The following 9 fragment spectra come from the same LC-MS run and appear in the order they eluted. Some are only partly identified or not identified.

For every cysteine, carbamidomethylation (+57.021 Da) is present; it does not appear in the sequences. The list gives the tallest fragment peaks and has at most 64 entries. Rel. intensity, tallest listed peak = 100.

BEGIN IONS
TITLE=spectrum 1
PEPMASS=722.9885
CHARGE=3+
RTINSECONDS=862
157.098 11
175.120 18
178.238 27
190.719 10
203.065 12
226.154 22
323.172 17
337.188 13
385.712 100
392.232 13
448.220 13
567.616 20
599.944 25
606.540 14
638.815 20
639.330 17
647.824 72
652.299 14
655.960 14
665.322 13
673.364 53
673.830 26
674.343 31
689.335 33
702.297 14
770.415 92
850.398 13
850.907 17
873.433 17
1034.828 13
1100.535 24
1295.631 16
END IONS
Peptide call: TTPS[Phospho]PKT[Phospho]PPGSGEPPKSGER (tentative) / TT[Phospho]PSPKT[Phospho]PPGSGEPPKSGER (speculative) / T[Phospho]TPSPKT[Phospho]PPGSGEPPKSGER (speculative)
Positional isomers that this scan does not fully resolve.
Explained peaks under the best match: y1 at 175.120; int(PK) at 226.154; y6++ at 337.188; y7++ at 385.712; y4 at 448.220; y13-H2O++ at 638.815; y13++ at 647.824; y6 at 673.364; y7 at 770.415; y16++ at 850.907; y11 at 1100.535

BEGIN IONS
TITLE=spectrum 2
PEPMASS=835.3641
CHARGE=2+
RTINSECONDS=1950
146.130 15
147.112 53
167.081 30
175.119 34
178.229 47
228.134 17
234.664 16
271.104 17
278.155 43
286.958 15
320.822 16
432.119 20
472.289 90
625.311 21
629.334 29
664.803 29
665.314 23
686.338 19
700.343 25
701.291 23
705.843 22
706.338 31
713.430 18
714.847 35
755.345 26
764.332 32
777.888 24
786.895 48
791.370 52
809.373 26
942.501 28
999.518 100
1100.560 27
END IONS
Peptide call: S[Phospho]NSSGGTGGGDLQPSLR (speculative) / SNS[Phospho]SGGTGGGDLQPSLR (speculative) / SNSS[Phospho]GGTGGGDLQPSLR (speculative)
Positional isomers that this scan does not fully resolve.
Explained peaks under the best match: y1 at 175.119; b3-H3PO4 at 271.104; y4 at 472.289; y6 at 713.430; y9 at 942.501; y10 at 999.518; y11 at 1100.560

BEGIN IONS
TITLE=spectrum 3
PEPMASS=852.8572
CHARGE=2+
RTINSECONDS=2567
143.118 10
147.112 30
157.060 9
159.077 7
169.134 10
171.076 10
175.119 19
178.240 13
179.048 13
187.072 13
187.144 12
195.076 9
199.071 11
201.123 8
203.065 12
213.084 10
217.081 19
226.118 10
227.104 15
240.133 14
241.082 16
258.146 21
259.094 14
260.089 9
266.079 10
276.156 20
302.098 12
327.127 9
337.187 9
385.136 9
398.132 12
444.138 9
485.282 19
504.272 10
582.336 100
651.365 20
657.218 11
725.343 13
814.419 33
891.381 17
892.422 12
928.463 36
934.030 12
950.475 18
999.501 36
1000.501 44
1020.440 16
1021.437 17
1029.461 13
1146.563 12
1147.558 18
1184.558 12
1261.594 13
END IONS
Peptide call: SDGSNFANYS[Phospho]PPVNR (good)
Calculated monoisotopic mass: 1703.6941 Da
Error: +3.4 ppm
Backbone bonds with an ion: 5 of 14
Residues whose order the peaks leave open: S1-D2, S4-S10, P12-N14
Explained peaks: y1 at 175.119; b2 at 203.065; b3 at 260.089; b5-NH3 at 444.138; y4 at 485.282; y5 at 582.336; y6-H3PO4 at 651.365; y7-H3PO4 at 814.419; y8-H3PO4 at 928.463; y9-H3PO4 at 999.501; y9-H3PO4 13C at 1000.501; y10-H3PO4 at 1146.563

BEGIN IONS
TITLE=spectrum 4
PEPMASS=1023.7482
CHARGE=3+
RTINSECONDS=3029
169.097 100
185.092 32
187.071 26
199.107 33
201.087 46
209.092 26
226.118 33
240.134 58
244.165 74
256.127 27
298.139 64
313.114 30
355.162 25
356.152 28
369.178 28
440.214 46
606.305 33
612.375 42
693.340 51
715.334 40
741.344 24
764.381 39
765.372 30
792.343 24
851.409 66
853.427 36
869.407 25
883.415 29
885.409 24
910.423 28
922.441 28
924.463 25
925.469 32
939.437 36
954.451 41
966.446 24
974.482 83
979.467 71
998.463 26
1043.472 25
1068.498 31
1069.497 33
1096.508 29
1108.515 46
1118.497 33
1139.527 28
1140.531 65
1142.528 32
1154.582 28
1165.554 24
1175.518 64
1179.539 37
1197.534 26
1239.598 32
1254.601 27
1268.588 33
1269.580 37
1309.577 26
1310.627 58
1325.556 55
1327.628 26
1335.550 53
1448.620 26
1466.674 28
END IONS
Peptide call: KPENPSESDT[Phospho]EEPTICGPTQDDFHMK (speculative) / KPENPS[Phospho]ESDTEEPTICGPTQDDFHMK (speculative) / KPENPSES[Phospho]DTEEPTICGPTQDDFHMK (speculative) / KPENPSESDTEEPT[Phospho]ICGPTQDDFHMK (speculative)
Positional isomers that this scan does not fully resolve.
Explained peaks under the best match: b3-H2O++ at 169.097; b4-H2O++ at 226.118; y6 at 792.343; b8 at 869.407; y9 at 1118.497; y10 at 1175.518; b12-H3PO4 at 1325.556; y11 at 1335.550; y12 at 1448.620

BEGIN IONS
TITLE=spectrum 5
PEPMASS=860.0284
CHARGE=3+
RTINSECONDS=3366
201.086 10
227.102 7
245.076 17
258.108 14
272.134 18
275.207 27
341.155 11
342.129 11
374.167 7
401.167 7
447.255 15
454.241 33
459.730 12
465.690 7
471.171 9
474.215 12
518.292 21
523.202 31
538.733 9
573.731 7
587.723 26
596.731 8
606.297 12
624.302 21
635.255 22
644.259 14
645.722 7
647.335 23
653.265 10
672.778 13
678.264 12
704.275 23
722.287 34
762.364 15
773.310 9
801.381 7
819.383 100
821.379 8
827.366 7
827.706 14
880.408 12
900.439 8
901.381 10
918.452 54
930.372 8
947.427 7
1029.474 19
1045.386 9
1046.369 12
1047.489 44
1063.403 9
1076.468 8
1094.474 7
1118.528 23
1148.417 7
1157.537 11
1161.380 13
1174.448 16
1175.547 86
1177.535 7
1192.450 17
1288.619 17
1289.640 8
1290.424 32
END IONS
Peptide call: RDS[Phospho]LTS[Phospho]PEDELGAEVGDEAGDKK (good) / RDS[Phospho]LT[Phospho]SPEDELGAEVGDEAGDKK (speculative)
Positional isomers that this scan does not fully resolve.
Calculated monoisotopic mass: 2577.0521 Da
Error: +4.4 ppm
Backbone bonds with an ion: 15 of 22
Residues whose order the peaks leave open: R1-D2, S3-T5, S6-E8, G20-D21
Explained peaks under the best match: int(AE) at 201.086; int(PE) at 227.102; int(ED) at 245.076; int(GAE) at 258.108; b2 at 272.134; y2 at 275.207; b3-H3PO4 at 341.155; int(PED) at 342.129; int(EVGD) at 401.167; y4 at 447.255; b4-H3PO4 at 454.241; y9++ at 459.730; int(PEDE) at 471.171; y5 at 518.292; b10-H3PO4++ at 596.731; b5-H2O at 635.255; b10++ at 645.722; y6 at 647.335; b5 at 653.265; b6-H3PO4 at 722.287; y7 at 762.364; y8-H2O at 801.381; y8 at 819.383; precursor-H3PO4+++ at 827.366; precursor-H3PO4+++ 13C at 827.706; y9-H2O at 900.439; y9 at 918.452; y10-H2O at 1029.474; b8 at 1046.369; y10 at 1047.489; b9-H3PO4 at 1063.403; y11 at 1118.528; y12-H2O at 1157.537; b9 at 1161.380; y12 at 1175.547; b10-H3PO4 at 1192.450; y13 at 1288.619; b10 at 1290.424

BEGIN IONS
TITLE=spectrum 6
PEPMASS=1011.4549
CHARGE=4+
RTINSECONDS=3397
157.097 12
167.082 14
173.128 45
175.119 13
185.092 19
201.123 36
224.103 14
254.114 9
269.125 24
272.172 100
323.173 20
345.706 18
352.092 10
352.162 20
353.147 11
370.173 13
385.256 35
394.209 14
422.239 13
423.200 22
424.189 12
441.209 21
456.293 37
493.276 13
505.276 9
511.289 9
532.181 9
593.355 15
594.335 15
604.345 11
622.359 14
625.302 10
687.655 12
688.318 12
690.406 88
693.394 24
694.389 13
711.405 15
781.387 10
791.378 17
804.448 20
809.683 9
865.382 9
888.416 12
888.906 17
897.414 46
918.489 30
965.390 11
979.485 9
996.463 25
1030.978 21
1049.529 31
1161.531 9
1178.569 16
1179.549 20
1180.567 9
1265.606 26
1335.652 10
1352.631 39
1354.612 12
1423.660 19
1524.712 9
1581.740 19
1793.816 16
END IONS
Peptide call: TVVGPSVAPGNTAPS[Phospho]PSSPTS[Phospho]PTPDGTASSEMNNPHAIPR (speculative) / TVVGPSVAPGNTAPSPSS[Phospho]PTS[Phospho]PTPDGTASSEMNNPHAIPR (speculative) / TVVGPSVAPGNT[Phospho]APSPSSPTS[Phospho]PTPDGTASSEMNNPHAIPR (speculative) / TVVGPSVAPGNTAPSPS[Phospho]SPTS[Phospho]PTPDGTASSEMNNPHAIPR (speculative)
Positional isomers that this scan does not fully resolve.
Explained peaks under the best match: int(VG) at 157.097; int(PS-H2O) at 167.082; a2 at 173.128; y1 at 175.119; int(PS) at 185.092; b2 at 201.123; int(PGN) at 269.125; y2 at 272.172; y6++ at 345.706; int(S[Phospho]PS) at 352.092; int(PGNT) at 370.173; y3 at 385.256; y7-NH3++ at 394.209; int(PGNTA) at 441.209; y4 at 456.293; y5 at 593.355; b7-H2O at 622.359; y6 at 690.406; b8-H2O at 693.394; b8 at 711.405; y15++ at 791.378; y7 at 804.448; y17-H2O++ at 888.416; y17-NH3++ at 888.906; y17++ at 897.414; y8 at 918.489; y19++ at 996.463; y20-H3PO4++ at 1030.978; y9 at 1049.529; y10 at 1178.569; y11 at 1265.606; y12 at 1352.631; y13 at 1423.660; y14 at 1524.712; y15 at 1581.740; y17 at 1793.816

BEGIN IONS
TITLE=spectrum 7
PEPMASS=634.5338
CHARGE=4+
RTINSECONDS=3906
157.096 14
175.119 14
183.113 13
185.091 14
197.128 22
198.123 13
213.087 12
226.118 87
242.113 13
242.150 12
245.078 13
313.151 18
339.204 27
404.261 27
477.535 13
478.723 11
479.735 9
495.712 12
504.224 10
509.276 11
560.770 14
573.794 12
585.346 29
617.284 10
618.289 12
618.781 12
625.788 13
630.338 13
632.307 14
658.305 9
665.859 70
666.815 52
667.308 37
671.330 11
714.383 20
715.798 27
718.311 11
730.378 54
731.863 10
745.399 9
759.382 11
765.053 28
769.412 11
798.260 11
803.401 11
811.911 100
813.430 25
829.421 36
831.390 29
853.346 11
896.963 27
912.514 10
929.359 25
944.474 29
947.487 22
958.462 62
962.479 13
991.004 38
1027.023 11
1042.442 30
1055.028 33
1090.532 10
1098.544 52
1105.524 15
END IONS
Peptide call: LRFPAEDEFPDLS[Phospho]SHNNHMAK (tentative) / LRFPAEDEFPDLSS[Phospho]HNNHMAK (speculative)
Positional isomers that this scan does not fully resolve.
Explained peaks under the best match: y12+++ at 477.535; b8++ at 479.735; y9-H3PO4++ at 504.224; y10-H3PO4++ at 560.770; b5 at 585.346; y11-H3PO4++ at 618.289; y12-H3PO4++ at 666.815; y12++ at 715.798; b7 at 829.421; b8 at 958.462; b9 at 1105.524

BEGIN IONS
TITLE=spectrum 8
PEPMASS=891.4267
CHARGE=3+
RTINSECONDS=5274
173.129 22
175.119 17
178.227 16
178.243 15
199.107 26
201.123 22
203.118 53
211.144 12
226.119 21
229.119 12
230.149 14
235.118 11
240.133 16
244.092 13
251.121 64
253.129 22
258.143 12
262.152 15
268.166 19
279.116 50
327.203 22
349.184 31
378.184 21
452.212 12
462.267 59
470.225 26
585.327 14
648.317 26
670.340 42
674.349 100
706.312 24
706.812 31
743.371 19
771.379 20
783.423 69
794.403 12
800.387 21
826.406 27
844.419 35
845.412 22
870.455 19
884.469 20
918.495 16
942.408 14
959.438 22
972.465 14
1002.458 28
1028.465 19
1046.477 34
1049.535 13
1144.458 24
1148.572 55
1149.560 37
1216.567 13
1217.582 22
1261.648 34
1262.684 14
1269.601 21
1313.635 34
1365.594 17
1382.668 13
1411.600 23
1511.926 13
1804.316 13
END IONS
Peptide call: FMVTPTKIDDIPGLSDTS[Phospho]PDLSSR (firm)
Calculated monoisotopic mass: 2671.2452 Da
Error: +4.9 ppm
Backbone bonds with an ion: 11 of 23
Residues whose order the peaks leave open: F1-M2, T4-D10, P12-L14, S15-D16, T17-S18, P19-D20
Explained peaks: int(VT-CO) at 173.129; y1 at 175.119; int(TP) at 199.107; int(VT) at 201.123; int(IP) at 211.144; int(ID) at 229.119; int(TK) at 230.149; int(GLS-H2O) at 240.133; a2 at 251.121; int(GLS) at 258.143; y2 at 262.152; int(IPG) at 268.166; b2 at 279.116; int(PTK) at 327.203; y3 at 349.184; b3 at 378.184; y4 at 462.267; int(PGLSD) at 470.225; int(PTKIDD) at 670.340; y6 at 674.349; y13++ at 706.312; y13++ 13C at 706.812; y7-H3PO4 at 743.371; y15-H3PO4++ at 771.379; y8-H3PO4 at 844.419; y8 at 942.408; y9-H3PO4 at 959.438; y10-H3PO4 at 1046.477; y10 at 1144.458; b10 at 1148.572; y12-H3PO4 at 1216.567; b11 at 1261.648; y13-H3PO4 at 1313.635; y13 at 1411.600

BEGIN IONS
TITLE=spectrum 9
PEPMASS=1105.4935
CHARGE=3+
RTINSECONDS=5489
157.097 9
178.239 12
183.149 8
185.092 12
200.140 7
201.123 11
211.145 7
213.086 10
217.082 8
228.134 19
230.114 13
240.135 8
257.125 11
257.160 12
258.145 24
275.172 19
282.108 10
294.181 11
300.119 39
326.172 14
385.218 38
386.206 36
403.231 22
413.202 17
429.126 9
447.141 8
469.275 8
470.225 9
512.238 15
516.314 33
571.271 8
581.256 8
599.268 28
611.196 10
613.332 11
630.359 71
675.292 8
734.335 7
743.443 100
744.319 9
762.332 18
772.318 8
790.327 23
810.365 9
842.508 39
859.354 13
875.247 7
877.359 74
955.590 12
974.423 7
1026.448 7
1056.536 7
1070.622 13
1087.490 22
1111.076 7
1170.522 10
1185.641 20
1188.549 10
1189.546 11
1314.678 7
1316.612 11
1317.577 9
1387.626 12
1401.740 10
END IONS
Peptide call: SPDLGEYDPLTQADS[Phospho]DESEDDLVLNLQQK (fair) / SPDLGEYDPLTQADSDES[Phospho]EDDLVLNLQQK (speculative)
Positional isomers that this scan does not fully resolve.
Explained peaks under the best match: a2 at 157.097; int(PL-CO) at 183.149; b2 at 185.092; int(LN-CO) at 200.140; int(PL) at 211.145; int(PD) at 213.086; int(ES) at 217.082; int(LN) at 228.134; int(TQ) at 230.114; int(QQ) at 257.125; y2-H2O at 257.160; y2-NH3 at 258.145; y2 at 275.172; b3-H2O at 282.108; b3 at 300.119; int(PDL) at 326.172; y3-H2O at 385.218; y3-NH3 at 386.206; y3 at 403.231; b4 at 413.202; int(LNLQ) at 469.275; b5 at 470.225; int(PDLGE) at 512.238; y4 at 516.314; a6 at 571.271; b6-H2O at 581.256; b6 at 599.268; y5-NH3 at 613.332; y5 at 630.359; a7 at 734.335; y6 at 743.443; b7-H2O at 744.319; b7 at 762.332; y7 at 842.508; b8-H2O at 859.354; b8 at 877.359; y8 at 955.590; b9 at 974.423; y9 at 1070.622; b10 at 1087.490; b11-H2O at 1170.522; y10 at 1185.641; b11 at 1188.549; b11 13C at 1189.546; y11 at 1314.678; b12 at 1316.612; b13 at 1387.626; y12 at 1401.740

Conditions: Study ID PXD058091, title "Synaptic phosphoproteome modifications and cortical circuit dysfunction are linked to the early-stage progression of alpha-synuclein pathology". Material from Mus musculus was analysed. Recorded for this sample: strain: C57; material: sensorimotor cortex homogenate; treatment: alpha-synuclein preformed fibrils; time: 3 months post-injection; extract: phosphopeptide enrichment (PolyMAC). Proteolysis was carried out with trypsin. Acquisition details: instrument Orbitrap Fusion Lumos, fragmentation HCD.